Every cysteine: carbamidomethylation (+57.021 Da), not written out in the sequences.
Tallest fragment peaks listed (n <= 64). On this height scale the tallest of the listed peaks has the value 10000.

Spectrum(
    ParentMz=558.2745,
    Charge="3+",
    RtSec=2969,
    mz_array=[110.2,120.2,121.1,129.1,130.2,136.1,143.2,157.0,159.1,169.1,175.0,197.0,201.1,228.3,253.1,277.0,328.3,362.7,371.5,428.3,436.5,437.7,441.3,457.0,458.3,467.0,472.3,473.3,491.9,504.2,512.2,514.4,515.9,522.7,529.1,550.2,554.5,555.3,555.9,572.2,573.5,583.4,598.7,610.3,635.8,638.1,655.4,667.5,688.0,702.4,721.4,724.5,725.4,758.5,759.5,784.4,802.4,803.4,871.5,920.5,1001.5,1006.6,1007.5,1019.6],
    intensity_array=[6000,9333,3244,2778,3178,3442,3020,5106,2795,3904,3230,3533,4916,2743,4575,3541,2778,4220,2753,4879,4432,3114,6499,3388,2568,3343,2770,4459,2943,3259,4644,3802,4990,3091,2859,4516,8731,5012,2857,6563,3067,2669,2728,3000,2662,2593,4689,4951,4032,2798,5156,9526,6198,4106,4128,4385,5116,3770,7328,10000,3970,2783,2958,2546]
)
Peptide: HDGYVTEFGILHER (99%)
Molecular formula: C75H109N21O23 | Explained intensity: 36% | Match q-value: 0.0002 | Order not shown by the fragments: H1-D2, G3-Y4, T6-E7, H12-E13
Interpreted peaks: {"175.0": "y1+", "441.3": "y3+", "554.5": "y4+", "667.5": "y5+", "724.5": "y6+", "871.5": "y7+", "436.5": "y7++", "253.1": "b2+", "473.3": "b4+", "572.2": "b5+", "802.4": "b7+", "1006.6": "b9+", "504.2": "b9++", "491.9": "y8-H2O++", "328.3": "b6-H2O++ or y8-H2O+++", "110.2": "H immonium", "120.2": "F immonium", "136.1": "Y immonium"}

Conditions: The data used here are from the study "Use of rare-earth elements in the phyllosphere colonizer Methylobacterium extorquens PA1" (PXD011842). Sample species: Methylorubrum extorquens PA1. Sample conditions: strain: PA1; material: bacterial cells. The protein sample was treated with trypsin for digestion. Fragmentation was carried out by HCD, with Orbitrap Fusion as the instrument. Fragment tolerance: 0.5 m/z.